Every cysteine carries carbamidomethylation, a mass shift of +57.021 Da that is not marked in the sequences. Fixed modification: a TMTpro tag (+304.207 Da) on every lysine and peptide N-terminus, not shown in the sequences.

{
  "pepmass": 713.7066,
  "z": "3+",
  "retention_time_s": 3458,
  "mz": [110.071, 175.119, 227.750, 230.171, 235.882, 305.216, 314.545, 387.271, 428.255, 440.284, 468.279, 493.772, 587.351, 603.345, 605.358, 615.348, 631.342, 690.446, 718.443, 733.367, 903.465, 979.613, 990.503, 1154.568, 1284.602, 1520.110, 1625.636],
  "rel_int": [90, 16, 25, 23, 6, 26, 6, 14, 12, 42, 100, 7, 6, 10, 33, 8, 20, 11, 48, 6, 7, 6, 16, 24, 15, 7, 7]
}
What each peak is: 175.119 = y1 +R, 387.271 = y3 +VI, 733.367 = y6 +CAD, 903.465 = y8 +AV, 990.503 = y9 +S, 1284.602 = y11 +MY, 605.358 = b3 +VSN, 718.443 = b4 +L, 428.255 = b5++ +H, 493.772 = b6++ +M, 587.351 = b3-H2O, 690.446 = a4, 110.071 = immonium H, 305.216 = whole tag
Proposed peptides:
1. VSNLHMYSAVCADVIR | confident
Modifications: only the fixed ones | Monoisotopic mass: 2138.0937 Da | Explained intensity: 52% | Cleavages seen: 9 of 15 | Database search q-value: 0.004 | Protein: Translation initiation factor eIF2B subunit epsilon (EIF2B5, Q13144) | Precursor neutral mass: 2138.098 Da

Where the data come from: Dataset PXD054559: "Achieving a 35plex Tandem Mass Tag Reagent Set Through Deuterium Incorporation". Sample: Homo sapiens. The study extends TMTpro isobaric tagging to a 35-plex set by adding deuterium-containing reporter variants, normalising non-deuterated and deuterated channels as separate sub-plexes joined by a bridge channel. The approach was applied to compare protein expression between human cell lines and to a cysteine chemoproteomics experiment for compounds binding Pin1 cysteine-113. Conditions of this sample: material: cells. The protein sample was treated with trypsin for digestion. Ion dissociation was performed by HCD.